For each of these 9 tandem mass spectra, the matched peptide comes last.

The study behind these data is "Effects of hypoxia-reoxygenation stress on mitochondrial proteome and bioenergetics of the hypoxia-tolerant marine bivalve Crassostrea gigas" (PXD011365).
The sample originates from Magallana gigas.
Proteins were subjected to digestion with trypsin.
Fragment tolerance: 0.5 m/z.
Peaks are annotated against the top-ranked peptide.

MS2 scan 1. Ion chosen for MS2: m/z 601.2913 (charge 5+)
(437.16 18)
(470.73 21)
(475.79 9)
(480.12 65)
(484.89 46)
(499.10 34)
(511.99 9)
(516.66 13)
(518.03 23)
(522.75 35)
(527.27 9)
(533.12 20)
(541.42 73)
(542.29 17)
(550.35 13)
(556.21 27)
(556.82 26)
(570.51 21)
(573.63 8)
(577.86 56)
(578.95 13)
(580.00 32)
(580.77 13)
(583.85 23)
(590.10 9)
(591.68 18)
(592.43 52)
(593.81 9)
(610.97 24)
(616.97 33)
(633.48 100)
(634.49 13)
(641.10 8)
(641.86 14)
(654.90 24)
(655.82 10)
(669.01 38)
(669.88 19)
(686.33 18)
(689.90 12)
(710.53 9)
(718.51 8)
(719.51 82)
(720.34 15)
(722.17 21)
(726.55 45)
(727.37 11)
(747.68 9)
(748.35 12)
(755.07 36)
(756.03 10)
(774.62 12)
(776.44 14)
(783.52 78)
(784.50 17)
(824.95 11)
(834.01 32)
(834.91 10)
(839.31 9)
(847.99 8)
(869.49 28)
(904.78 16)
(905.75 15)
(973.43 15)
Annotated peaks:
y8+ 710.53
y9+ +E 839.31
y11++ +LE 541.42
y13++ +AL 633.48
y14++ +A 669.01
y15++ +D 726.55
y16++ +G 755.07
y17++ +G 783.52
y17+++ 522.75
y18++ +E 847.99
y20+++ +PG 616.97
b11++ 577.86
b13++ +PG 654.90
b14++ +E 719.51
b15+++ +G 499.10
b16++ +G 776.44
b17++ +D 834.01
b18+++ +A 580.00
y15+++ or y10++ 484.89
b18++ or a8+ 869.49
Hits:
#1 MLGNHDKTEGAPGEGGDAALLEEGGALHGAK [high, 90%]

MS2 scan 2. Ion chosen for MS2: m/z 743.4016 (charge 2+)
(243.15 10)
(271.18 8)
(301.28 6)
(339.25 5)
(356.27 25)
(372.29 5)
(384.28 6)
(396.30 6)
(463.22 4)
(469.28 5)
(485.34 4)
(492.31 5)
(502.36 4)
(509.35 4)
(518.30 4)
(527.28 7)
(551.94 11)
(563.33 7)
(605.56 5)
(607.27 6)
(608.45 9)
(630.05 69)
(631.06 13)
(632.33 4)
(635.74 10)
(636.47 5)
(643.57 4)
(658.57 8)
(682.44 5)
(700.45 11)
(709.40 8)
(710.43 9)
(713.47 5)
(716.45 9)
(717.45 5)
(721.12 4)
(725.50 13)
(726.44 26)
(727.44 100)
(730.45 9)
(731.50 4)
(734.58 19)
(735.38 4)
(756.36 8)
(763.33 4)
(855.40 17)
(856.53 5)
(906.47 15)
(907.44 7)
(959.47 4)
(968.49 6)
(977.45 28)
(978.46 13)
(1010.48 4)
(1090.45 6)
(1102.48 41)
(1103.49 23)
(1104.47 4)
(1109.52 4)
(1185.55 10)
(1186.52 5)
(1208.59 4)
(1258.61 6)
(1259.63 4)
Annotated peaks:
y3+ +PGK 301.28
y5+ +PE 527.28
y7+ +ND 756.36
y8+ +V 855.40
y9+ +L 968.49
b4+ 518.30
b6+ +LV 730.45
b8+ +ND 959.47
b10+ +PE 1185.55
y5-H2O+ 509.35
b6-NH3+ 713.47
prec-H2O++ 734.58
b6+ M+1 731.50
y8+ M+1 856.53
b10+ M+1 1186.52
Hits:
#1 IYQLLVNDPEPGK [high, 90%]

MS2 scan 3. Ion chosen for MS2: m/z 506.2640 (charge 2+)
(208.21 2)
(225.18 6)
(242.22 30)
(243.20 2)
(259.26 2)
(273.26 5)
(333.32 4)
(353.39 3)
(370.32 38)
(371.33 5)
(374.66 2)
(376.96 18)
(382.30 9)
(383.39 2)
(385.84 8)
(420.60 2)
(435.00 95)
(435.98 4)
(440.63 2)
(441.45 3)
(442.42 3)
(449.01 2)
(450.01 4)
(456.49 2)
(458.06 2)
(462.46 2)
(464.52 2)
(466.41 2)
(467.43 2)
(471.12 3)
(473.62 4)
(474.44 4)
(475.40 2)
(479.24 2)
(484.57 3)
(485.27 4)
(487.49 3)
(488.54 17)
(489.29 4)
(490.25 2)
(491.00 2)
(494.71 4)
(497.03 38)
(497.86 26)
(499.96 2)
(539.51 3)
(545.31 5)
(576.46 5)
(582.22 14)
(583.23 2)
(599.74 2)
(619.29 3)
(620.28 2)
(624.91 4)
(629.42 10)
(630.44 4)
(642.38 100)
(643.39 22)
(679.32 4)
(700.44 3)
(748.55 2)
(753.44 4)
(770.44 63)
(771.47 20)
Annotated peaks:
y3+ +SAR 333.32
y5+ +PD 545.31
y6+ +P 642.38
y7+ +Q 770.44
b2+ +LQ 242.22
b3+ +Q 370.32
b6+ +PPD 679.32
y7-NH3+ 753.44
y7-H2O++ 376.96
b2-NH3+ 225.18
prec-H2O++ 497.03
b3+ M+1 371.33
y6+ M+1 643.39
y7+ M+1 771.47
Hits:
#1 LQQPPDSAR [very high, 98%]

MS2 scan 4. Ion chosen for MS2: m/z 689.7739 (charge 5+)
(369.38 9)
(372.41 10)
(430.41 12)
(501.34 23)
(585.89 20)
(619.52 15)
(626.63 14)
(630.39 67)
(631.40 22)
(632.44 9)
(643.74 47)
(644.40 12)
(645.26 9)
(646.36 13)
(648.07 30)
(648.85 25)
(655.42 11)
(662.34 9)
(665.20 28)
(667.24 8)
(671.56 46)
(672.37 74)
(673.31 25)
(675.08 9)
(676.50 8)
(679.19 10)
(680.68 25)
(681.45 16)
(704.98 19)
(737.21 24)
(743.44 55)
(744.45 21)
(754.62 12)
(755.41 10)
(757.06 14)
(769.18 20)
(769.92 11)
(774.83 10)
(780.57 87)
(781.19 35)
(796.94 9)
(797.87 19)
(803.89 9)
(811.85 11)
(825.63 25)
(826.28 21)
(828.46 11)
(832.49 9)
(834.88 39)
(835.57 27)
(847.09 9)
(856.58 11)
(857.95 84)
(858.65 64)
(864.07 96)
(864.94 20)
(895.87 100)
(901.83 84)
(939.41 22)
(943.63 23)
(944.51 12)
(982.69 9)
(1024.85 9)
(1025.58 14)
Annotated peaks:
y4+ 430.41
y5+ +A 501.34
y6+ +E 630.39
y7+ +I 743.44
y8+ +L 856.58
y9+ +S 943.63
b20+++ 780.57
b21+++ +Y 834.88
b22+++ +S 864.07
b23+++ +L 901.83
b9-NH3+ 1025.58
y6+ M+1 631.40
y7+ M+1 744.45
y9+ M+1 944.51
Hits:
#1 M(+15.99)KDVLQITPHEIKDTLIEM(+15.99)AYSLIEAGLIK [high, 90%]

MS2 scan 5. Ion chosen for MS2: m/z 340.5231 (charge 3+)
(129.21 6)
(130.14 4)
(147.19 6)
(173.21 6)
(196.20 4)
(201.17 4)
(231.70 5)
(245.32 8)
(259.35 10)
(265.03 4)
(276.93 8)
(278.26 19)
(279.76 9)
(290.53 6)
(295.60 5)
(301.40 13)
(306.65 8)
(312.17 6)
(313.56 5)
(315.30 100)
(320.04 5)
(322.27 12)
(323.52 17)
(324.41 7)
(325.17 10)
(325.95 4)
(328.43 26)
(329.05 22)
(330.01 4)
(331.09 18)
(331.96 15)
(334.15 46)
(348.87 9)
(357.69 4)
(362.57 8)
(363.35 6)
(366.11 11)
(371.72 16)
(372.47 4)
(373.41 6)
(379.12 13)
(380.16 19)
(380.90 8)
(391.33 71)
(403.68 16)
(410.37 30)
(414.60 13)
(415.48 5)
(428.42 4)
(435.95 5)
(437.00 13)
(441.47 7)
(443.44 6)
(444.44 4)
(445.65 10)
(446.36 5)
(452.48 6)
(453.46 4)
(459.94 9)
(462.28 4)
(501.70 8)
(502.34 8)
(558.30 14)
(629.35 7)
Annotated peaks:
y1+ +K 147.19
y2+ +M 278.26
y3+ +I 391.33
y4+ +A 462.28
y4++ 231.70
y8++ 446.36
b4+ 443.44
b5+ +D 558.30
b5++ 279.76
b6+ +A 629.35
b6++ 315.30
b7++ +I 371.72
Hits:
#1 KTVNDAIMK [very high, 99%]

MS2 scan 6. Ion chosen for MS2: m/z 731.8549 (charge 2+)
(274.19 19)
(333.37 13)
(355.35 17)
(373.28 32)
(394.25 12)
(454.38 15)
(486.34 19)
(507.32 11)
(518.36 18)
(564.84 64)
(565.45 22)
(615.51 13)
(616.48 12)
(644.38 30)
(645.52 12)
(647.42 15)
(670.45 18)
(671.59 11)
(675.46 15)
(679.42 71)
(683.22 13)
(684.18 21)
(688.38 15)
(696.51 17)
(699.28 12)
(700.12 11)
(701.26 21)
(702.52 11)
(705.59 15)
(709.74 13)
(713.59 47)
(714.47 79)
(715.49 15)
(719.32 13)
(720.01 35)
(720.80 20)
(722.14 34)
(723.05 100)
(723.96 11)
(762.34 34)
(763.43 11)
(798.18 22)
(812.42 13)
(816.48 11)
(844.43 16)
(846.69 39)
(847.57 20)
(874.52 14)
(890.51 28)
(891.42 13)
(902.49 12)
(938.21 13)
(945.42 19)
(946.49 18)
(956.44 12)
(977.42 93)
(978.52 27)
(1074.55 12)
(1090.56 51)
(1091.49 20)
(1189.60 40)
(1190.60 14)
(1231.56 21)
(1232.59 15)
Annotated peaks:
y5+ 518.36
y6+ +E 647.42
y7+ +D 762.34
y8+ +Q 890.51
y9+ +S 977.42
y10+ +L 1090.56
y11+ +V 1189.60
y12++ +C(+57.02) 675.46
b2+ +LC(+57.02) 274.19
b3+ +V 373.28
b4+ +L 486.34
b6+ +SQ 701.26
b7+ +D 816.48
b8+ +E 945.42
b11+ +NAT 1231.56
prec-H2O++ 723.05
y7+ M+1 763.43
y8+ M+1 891.42
y9+ M+1 978.52
y10+ M+1 1091.49
y11+ M+1 1190.60
b11+ M+1 1232.59
Hits:
#1 LC(+57.02)VLSQDENATGR [high, 90%]

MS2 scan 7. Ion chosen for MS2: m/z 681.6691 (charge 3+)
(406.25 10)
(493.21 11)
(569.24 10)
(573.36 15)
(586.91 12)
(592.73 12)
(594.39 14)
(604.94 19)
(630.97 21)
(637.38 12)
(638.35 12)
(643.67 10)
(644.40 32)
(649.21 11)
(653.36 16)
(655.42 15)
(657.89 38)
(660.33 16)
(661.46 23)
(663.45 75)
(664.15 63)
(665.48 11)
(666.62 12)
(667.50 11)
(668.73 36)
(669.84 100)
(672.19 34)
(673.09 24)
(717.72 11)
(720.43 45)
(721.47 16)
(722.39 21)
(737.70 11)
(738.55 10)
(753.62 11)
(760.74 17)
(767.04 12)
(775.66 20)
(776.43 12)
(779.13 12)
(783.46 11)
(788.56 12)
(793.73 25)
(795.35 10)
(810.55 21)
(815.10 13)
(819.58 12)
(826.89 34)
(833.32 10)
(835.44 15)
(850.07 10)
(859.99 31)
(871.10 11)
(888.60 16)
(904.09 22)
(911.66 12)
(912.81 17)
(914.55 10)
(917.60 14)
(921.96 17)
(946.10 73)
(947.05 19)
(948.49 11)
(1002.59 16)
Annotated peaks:
y4+ 406.25
y5+ +S 493.21
y6+ +T 594.39
y7+ +Q 722.39
y8+ +I 835.44
y17++ 921.96
b10++ 569.24
b11++ +A 604.94
b12++ +I 661.46
b15++ +QTS 819.58
Hits:
#1 VTTMDAELEFAIQTSTTGK [high, 90%]

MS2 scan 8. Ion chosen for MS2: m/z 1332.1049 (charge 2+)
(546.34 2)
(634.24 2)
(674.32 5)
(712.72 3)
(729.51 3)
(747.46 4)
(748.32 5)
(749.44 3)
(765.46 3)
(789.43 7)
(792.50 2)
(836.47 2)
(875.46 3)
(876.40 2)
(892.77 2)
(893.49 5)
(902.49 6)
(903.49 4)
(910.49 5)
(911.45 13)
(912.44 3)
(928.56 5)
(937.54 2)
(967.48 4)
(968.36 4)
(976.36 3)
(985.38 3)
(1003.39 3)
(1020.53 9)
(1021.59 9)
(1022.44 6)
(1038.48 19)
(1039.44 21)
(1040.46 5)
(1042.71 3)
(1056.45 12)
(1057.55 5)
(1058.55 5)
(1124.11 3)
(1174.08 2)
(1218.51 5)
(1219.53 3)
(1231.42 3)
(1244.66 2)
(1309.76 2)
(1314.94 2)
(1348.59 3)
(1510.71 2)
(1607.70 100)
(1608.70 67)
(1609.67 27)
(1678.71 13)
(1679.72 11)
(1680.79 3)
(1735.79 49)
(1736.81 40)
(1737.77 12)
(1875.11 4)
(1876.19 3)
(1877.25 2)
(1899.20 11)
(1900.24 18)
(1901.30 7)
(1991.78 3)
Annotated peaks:
y6+ 674.32
y7+ +D 789.43
y8+ +I 902.49
y11+ +C(+57.02)GV 1218.51
y13+ +YE 1510.71
y14+ +P 1607.70
y15+ +A 1678.71
y16+ +G 1735.79
y17+ +Y 1899.20
y21++ 1174.08
b7+ 765.46
b8+ +Y 928.56
b9+ +G 985.38
b10+ +A 1056.45
b6-H2O+ 634.24
b7-H2O+ 747.46
b7-NH3+ 748.32
b8-H2O+ 910.49
b8-NH3+ 911.45
b9-H2O+ 967.48
b9-NH3+ 968.36
b10-H2O+ 1038.48
b10-NH3+ 1039.44
b7-NH3+ M+1 749.44
y8+ M+1 903.49
b8-NH3+ M+1 912.44
b10+ M+1 1057.55
y11+ M+1 1219.53
y14+ M+1 1608.70
y15+ M+1 1679.72
y16+ M+1 1736.81
Hits:
#1 TTNTYALYGAPYEC(+57.02)GVIDC(+57.02)GNPVK [very high, 99%]

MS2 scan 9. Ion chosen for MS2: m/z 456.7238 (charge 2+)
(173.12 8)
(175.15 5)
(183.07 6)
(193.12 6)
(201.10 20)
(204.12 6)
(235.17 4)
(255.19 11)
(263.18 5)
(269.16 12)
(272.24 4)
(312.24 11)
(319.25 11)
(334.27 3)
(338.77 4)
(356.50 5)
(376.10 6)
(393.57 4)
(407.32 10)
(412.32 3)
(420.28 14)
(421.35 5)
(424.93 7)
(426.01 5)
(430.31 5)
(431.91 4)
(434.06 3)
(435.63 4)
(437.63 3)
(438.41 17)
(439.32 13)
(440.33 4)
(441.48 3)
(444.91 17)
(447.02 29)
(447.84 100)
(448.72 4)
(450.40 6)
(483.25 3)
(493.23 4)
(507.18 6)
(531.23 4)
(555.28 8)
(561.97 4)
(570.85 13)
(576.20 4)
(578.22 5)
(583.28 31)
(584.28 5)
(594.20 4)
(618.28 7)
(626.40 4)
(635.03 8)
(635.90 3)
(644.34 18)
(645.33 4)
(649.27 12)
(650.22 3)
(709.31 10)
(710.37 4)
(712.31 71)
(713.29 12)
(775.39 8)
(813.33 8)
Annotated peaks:
y1+ +R 175.15
y3+ +GS 319.25
y4+ +T 420.28
y5+ +Y 583.28
y6+ +E 712.31
y7+ +T 813.33
y7++ 407.32
b2+ +VT 201.10
b4+ +EY 493.23
b5+ +T 594.20
b2-H2O+ 183.07
b3-H2O+ 312.24
b5-H2O+ 576.20
a2+ 173.12
prec-H2O++ 447.84
y4+ M+1 421.35
y5+ M+1 584.28
y6+ M+1 713.29
Hits:
#1 VTEYTGSR [very high, 99%]